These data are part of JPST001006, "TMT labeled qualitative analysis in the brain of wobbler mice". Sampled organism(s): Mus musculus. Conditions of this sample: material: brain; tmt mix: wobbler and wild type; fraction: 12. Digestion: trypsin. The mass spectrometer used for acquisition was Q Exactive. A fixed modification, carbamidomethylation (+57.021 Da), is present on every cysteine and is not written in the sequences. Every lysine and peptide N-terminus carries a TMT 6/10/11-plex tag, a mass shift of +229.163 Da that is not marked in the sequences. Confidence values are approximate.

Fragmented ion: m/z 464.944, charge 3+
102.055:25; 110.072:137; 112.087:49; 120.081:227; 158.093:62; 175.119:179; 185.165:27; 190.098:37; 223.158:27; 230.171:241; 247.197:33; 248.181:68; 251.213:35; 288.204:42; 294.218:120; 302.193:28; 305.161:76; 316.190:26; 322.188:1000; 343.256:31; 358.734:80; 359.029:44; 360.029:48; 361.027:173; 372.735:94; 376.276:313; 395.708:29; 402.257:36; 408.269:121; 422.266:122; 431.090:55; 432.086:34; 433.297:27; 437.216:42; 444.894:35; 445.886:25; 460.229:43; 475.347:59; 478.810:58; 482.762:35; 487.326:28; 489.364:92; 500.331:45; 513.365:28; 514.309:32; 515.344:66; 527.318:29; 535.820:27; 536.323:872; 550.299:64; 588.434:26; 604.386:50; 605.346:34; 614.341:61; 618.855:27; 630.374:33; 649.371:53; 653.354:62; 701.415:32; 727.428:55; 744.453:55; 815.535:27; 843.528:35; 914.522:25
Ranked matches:
#1 RSGTLVIDFR (99%)
Elemental formula: C59[13C]4H106N17[15N]O17
Bonds covered: 6 of 9
From protein: Neurofascin (Nfasc, Q810U3)
Location: 95-104
Taxon: Mus musculus
Neutral mass: 1391.810 Da
Order taken from the database: R1-T4
Explained peaks: [(322.19, "y2"), (536.32, "b8^2+"), (230.17, "cleaved tag"), (120.08, "immonium F"), (175.12, "y1"), (422.27, "b6^2+"), (372.74, "b5^2+"), (305.16, "y2-17"), (550.30, "y4"), (158.09, "y1-17"), (614.34, "b4-17"), (478.81, "b7^2+"), (727.43, "b5-17"), (744.45, "b5"), (649.37, "y5"), (112.09, "immonium R-17"), (437.22, "y3"), (843.53, "b6"), (527.32, "b8-18^2+"), (815.54, "a6"), (316.19, "b4^2+")]